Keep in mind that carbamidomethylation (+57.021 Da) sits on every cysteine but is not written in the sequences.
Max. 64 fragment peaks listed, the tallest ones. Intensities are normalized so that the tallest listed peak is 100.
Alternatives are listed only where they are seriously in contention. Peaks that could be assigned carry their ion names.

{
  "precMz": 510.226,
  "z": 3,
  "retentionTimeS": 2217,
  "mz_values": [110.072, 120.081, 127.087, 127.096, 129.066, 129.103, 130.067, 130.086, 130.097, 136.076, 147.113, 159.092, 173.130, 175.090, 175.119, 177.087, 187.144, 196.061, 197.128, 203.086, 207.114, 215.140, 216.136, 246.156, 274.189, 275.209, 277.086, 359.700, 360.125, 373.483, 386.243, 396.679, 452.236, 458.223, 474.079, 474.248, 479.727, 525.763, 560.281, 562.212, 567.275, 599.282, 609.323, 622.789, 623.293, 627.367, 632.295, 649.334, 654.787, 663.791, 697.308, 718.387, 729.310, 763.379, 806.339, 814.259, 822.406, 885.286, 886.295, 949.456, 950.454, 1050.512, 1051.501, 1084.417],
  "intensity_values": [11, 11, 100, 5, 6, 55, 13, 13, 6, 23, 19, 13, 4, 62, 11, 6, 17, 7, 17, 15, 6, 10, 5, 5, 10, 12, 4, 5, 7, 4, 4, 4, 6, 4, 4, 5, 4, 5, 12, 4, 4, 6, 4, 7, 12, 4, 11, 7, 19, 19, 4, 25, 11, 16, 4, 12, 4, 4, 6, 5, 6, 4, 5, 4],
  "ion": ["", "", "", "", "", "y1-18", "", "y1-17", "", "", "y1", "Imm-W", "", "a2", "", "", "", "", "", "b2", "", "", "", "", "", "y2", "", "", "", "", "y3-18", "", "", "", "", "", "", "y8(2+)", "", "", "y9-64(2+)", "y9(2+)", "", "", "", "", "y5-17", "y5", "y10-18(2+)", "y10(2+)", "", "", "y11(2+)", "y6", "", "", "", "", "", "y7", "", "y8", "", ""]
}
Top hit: AMEM(+15.99)TWNNMEKK - secure
Modified residues: oxidation on M4; Elemental formula: C63H101N17O21S3; Matched intensity: 41%; Backbone bonds with an ion: 9 of 11

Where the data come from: The specimen is from Homo sapiens. The sample: treatment: SP1 motif DNA; method: label-free; reduction/alkylation: TCEP and MMTS. Protein digestion was performed with trypsin. Ions fragmented via HCD.